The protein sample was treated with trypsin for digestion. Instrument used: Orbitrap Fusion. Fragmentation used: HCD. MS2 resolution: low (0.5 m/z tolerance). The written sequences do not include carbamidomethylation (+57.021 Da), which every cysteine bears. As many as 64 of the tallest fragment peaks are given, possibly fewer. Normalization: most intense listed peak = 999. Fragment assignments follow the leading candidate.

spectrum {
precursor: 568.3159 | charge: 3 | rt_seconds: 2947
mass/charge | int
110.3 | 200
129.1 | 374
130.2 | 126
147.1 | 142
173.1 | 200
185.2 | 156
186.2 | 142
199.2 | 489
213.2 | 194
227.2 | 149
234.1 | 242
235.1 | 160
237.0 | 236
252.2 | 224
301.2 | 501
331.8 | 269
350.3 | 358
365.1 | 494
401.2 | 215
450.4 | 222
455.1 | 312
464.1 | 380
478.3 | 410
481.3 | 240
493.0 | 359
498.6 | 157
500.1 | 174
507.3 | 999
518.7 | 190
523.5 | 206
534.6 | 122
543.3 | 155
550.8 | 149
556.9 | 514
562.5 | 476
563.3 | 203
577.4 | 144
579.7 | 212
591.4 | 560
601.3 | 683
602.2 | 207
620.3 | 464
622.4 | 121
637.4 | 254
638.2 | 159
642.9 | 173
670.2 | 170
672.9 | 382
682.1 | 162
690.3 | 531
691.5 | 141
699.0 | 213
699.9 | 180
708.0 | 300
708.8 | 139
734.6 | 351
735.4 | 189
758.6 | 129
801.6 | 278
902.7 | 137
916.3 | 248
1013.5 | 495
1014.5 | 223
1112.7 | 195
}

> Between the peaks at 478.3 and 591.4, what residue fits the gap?
The residue matching the gap of 113.1 is leucine or isoleucine (L/I), residue mass 113.1.

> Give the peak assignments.
147.1: y1 +K, 234.1: y2 +S, 365.1: y3 +M, 464.1: y4 +V, 601.3: y5 +H, 301.2: y5²⁺, 401.2: y7²⁺ +TV, 916.3: y8 +D, 1013.5: y9 +P, 507.3: y9²⁺, 1112.7: y10 +V, 556.9: y10²⁺, 682.1: y12²⁺ +HI, 455.1: y12³⁺, 493.0: y13³⁺ +N, 227.2: b2 +LL, 478.3: b4 +NH, 591.4: b5 +I, 690.3: b6 +V, 620.3: b11²⁺, 670.2: b12²⁺ +V, 129.1: y1-H2O, 199.2: a2, 562.5: precursor-H2O³⁺, 602.2: y5 13C, 691.5: b6 13C, 1014.5: y9 13C

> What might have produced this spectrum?
LLNHIVPDTVHVMSK (99%)

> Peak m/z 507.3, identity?
m/z 507.3 is assigned as y9²⁺, that is, the last 9 residues (PDTVHVMSK), charge 2+.

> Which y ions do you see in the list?
y1, y2, y3, y4, y5, y7, y8, y9, y10, y12 and y13.

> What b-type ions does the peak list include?
b2, b4, b5, b6, b11 and b12.